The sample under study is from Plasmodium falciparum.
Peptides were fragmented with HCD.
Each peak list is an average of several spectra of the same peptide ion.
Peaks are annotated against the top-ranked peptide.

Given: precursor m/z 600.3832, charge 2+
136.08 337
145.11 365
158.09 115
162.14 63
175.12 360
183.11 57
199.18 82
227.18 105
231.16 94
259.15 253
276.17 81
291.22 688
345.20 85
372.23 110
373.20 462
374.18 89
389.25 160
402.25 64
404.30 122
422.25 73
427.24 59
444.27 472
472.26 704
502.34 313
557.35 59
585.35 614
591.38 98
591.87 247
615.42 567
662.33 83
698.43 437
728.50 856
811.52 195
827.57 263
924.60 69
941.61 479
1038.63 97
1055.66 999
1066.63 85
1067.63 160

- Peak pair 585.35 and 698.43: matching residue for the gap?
  Gap of 113.08 observed, consistent with residue mass 113.08 for leucine or isoleucine (L/I).

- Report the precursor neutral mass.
  Result 1198.752 Da; calc: (m/z − 1.00728) × 2.

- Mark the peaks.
  - y1, 175.12
- y2, 276.17
- y3, 389.25
- y4, 502.34
- y5, 615.42
- y6, 728.50
- y7, 827.57
- y8, 941.61
- b1, 259.15
- b2, 373.20
- b3, 472.26
- b4, 585.35
- b5, 698.43
- b6, 811.52
- b7, 924.60
- y1-NH3, 158.09
- y3-NH3, 372.23
- a1, 231.16
- a2, 345.20
- a3, 444.27
- a4, 557.35
- p-H2O(2+), 591.38
- p-NH3(2+), 591.87
- LL-CO internal, 199.18
- LL internal, 227.18
- whole tag, 145.11

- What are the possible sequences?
  [iTRAQ4plex]-NNVLLLLTR, probability 99%

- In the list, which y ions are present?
  y1, y2, y3, y4, y5, y6, y7 and y8.

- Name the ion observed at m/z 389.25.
  m/z 389.25: y3, the last 3 residues (LTR), charge 1+.